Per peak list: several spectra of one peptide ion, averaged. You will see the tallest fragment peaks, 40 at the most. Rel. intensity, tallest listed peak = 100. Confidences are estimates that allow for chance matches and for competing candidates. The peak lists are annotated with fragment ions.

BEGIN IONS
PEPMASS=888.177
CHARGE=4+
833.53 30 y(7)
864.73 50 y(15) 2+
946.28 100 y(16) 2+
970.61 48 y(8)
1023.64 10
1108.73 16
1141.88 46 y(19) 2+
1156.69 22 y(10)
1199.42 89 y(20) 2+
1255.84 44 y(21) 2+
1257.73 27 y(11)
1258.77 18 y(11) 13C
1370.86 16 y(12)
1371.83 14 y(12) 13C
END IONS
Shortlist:
#1 SAMIAAM[Oxidation]ANYLDYDIYDIELTSVHSNTDLRK: 45%
#2 SAM[Oxidation]IAAMANYLDYDIYDIELTSVHSNTDLRK: 45%

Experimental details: The biological source of the sample is Zea mays. Fragment ions were generated by HCD. Fragments were measured at unit resolution, so match them within 0.5 m/z.